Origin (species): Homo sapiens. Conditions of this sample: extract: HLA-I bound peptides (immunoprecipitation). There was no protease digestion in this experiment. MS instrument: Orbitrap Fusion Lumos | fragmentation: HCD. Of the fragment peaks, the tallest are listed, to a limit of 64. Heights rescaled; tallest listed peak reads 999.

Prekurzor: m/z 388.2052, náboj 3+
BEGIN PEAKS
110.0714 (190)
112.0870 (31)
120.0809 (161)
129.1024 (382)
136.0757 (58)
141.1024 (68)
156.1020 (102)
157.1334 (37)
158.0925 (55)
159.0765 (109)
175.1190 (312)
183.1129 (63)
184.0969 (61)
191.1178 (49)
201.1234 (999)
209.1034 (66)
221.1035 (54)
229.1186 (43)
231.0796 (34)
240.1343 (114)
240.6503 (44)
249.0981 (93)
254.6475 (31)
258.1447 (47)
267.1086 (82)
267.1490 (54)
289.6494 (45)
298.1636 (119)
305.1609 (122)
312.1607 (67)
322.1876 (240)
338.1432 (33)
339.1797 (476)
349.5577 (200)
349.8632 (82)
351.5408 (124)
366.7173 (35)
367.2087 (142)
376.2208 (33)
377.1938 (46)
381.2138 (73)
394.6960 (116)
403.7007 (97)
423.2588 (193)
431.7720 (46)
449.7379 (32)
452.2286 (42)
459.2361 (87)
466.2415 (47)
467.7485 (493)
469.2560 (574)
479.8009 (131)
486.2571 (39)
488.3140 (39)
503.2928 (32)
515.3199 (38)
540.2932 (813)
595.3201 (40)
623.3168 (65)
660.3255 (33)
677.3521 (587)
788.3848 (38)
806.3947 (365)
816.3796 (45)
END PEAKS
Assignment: DIKEHAFFR, probability 99%
Theoretical neutral mass: 1161.5931 Da
Precursor mass error: +0.6 ppm
Backbone bonds with an ion: 8 of 8
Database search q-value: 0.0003
Source protein: Protein kinase C beta type (PRKCB, P05771)
Location: 593-601
Protein's organism: Homo sapiens
Residues the ladder does not order: none
Explained peaks: Imm-H at 110.0714, Imm-R-17 at 112.0870, Imm-F at 120.0809, y_1-17 at 158.0925, y_1 at 175.1190, a_2 at 201.1234, int HA at 209.1034, b_2 at 229.1186, int KE-18 at 240.1343, int EH-18 at 249.0981, int KE at 258.1447, int EH at 267.1086, y_2-17 at 305.1609, b_5^2+ at 312.1607, y_2 at 322.1876, int EHA at 338.1432, y_5^2+ at 339.1797, y_8^3+ at 349.8632, y_6-18^2+ at 394.6960, y_6^2+ at 403.7007, y_3-17 at 452.2286, y_7-17^2+ at 459.2361, int KEHA at 466.2415, y_7^2+ at 467.7485, y_3 at 469.2560, b_4 at 486.2571, y_4 at 540.2932, a_5 at 595.3201, b_5 at 623.3168, y_5-17 at 660.3255, y_5 at 677.3521, y_6-18 at 788.3848, y_6 at 806.3947